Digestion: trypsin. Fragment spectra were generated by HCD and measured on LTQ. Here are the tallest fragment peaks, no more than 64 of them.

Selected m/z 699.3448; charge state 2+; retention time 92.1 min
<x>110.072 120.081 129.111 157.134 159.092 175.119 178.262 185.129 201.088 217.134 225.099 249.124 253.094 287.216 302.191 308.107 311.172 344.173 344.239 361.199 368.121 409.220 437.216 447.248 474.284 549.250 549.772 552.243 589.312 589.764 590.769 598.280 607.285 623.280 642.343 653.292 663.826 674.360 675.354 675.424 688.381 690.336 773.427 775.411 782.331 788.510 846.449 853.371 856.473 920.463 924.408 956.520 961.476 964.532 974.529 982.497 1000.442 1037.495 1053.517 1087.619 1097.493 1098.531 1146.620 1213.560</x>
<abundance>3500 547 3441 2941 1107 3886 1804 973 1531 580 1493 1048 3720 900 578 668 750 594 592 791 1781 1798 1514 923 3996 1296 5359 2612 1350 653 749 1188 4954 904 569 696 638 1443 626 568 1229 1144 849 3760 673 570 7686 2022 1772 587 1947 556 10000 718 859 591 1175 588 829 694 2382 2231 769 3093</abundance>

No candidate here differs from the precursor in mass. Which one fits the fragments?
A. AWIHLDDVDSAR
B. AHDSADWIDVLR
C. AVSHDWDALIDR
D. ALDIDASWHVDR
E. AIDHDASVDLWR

E fits best.

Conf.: near certain
Fragment matches: 175.119 [y1] | 361.199 [y2] | 474.284 [y3] | 589.312 [y4] | 688.381 [y5] | 775.411 [y6] | 846.449 [y7] | 961.476 [y8] | 1098.531 [y9] | 549.772 [y9 2+] | 1213.560 [y10] | 607.285 [y10 2+] | 663.826 [y11 2+] | 185.129 [b2] | 437.216 [b4] | 552.243 [b5] | 623.280 [b6] | 924.408 [b9] | 1037.495 [b10] | 344.173 [y2-NH3] | 598.280 [y10-H2O 2+] | 157.134 [a2] | 409.220 [a4] | 690.336 [precursor-H2O 2+] | 225.099 [internal DH-CO] | 253.094 [internal DH] | 368.121 [internal DHD] | 110.072 [imm. H] | 159.092 [imm. W]